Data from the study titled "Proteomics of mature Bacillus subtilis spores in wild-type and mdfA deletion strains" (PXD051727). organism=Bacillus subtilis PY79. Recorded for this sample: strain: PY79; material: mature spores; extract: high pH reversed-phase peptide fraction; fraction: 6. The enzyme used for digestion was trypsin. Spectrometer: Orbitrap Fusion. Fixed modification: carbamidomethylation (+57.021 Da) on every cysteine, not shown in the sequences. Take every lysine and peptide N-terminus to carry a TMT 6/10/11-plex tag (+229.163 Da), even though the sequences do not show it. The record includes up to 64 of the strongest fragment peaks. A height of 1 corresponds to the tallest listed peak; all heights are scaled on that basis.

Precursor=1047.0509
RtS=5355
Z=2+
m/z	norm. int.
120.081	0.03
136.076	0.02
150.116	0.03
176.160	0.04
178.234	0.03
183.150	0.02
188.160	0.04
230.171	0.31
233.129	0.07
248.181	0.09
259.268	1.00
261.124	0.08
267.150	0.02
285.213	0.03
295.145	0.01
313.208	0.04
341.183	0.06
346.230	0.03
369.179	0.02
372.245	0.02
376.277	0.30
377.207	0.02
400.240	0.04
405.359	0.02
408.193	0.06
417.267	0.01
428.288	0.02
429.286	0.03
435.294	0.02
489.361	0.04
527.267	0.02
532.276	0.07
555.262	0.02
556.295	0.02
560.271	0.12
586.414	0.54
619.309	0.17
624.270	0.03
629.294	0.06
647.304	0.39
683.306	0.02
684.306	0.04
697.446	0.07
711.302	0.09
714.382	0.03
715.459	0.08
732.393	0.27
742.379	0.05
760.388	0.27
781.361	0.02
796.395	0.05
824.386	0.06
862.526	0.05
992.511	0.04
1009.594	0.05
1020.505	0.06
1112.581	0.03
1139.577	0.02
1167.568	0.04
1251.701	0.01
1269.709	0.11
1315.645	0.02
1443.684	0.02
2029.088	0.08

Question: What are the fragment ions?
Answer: 120.081 = F immonium; 136.076 = Y immonium; 230.171 = tag ion; 376.277 = y1; 377.207 = b1; 400.240 = b2-CH4SO; 408.193 = PYF internal; 489.361 = y2; 555.262 = PYFF internal; 560.271 = b3-CH4SO; 586.414 = y3; 624.270 = b3; 647.304 = b4-CH4SO; 683.306 = a4; 684.306 = PYFFE internal; 697.446 = y4-H2O; 711.302 = b4; 715.459 = y4; 760.388 = b5-CH4SO; 781.361 = PYFFEP internal; 796.395 = a5; 824.386 = b5; 862.526 = y5; 1009.594 = y6; 1020.505 = b7-CH4SO; 1167.568 = b8-CH4SO; 1251.701 = y8-H2O; 1269.709 = y8; 1443.684 = b10-CH4SO

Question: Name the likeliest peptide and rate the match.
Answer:
1. M[Oxidation]SCSIPYFFEPIK (confidence 0.99)